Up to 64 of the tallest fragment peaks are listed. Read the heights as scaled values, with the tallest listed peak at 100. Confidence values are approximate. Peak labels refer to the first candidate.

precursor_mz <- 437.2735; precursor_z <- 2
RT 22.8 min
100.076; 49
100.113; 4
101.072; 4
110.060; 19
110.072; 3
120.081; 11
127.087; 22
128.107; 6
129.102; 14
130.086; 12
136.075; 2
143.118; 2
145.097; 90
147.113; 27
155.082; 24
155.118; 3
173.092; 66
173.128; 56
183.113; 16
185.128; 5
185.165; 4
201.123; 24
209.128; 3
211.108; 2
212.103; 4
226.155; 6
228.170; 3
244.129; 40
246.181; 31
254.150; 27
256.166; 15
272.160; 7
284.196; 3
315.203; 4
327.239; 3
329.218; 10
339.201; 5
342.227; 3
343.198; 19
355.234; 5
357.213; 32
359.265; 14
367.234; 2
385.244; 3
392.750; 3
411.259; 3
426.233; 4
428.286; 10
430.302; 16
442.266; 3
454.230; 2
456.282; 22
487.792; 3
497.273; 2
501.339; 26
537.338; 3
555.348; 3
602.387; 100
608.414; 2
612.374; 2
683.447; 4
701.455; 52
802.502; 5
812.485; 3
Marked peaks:
- y1 +K, 147.113
- y2 +V, 246.181
- y3 +L, 359.265
- y4 +A, 430.302
- y5 +A, 501.339
- y6 +T, 602.387
- y7 +V, 701.455
- y8 +T, 802.502
- b2 +AT, 173.092
- b3 +V, 272.160
- y1-18, 129.102
- y1-17, 130.086
- y2-18, 228.170
- y7-18, 683.447
- y7-18^2, 342.227
- y8-18^2, 392.750
- b2-18, 155.082
- b3-18, 254.150
- b5-18, 426.233
- b6-18, 497.273
- a2, 145.097
- internal TV-28, 173.128
- internal TV-18, 183.113
- internal AL, 185.128
- internal TV, 201.123
- internal TAA, 244.129
- internal AAL, 256.166
- internal ALV, 284.196
- internal VTAA, 343.198
- internal AALV, 355.234
- internal TAAL, 357.213
Top hit: ATVTAALVK
How sure: confident
Elemental formula: C39H72N10O12 | Explained intensity: 77% | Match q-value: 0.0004

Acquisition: Proteolytic enzyme: trypsin. The fragmentation method was HCD, and the measurements were made on Q Exactive HF.